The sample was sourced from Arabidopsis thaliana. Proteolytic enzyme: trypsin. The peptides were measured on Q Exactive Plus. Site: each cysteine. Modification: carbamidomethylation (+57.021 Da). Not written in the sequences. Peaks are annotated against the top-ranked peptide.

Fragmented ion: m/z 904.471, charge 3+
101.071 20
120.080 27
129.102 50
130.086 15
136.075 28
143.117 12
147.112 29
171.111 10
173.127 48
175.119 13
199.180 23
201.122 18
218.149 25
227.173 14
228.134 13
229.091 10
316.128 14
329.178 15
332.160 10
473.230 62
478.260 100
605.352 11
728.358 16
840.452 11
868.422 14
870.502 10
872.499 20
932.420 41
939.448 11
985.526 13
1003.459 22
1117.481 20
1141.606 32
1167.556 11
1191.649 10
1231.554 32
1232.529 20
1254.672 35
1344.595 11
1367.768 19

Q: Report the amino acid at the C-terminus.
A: Lysine, written K.

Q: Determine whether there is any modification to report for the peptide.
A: Yes, specifically oxidation on M19.

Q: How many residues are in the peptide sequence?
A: 25 residues.

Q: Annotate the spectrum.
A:
ion	m/z
y1	147.112
y2	218.149
y4	478.260
y6	728.358
y8	932.420
y9	1003.459
y10	1117.481
y11	1231.554
b8	870.502
b9	985.526
b11	1141.606
b12	1254.672
b13	1367.768
y1-H2O	129.102
y1-NH3	130.086
y2-NH3	201.122
y8-CH4SO	868.422
y9-CH4SO	939.448
int(GL-CO)	143.117
int(GL)	171.111
int(IL-CO)	199.180
int(IL)	227.173
int(IN)	228.134
int(NN)	229.091
int(PYA)	332.160
immonium Y	136.075

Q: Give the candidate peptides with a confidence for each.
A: IKESIEGLDVGILINNAGM(ox)SYPYAK (prob. 99%)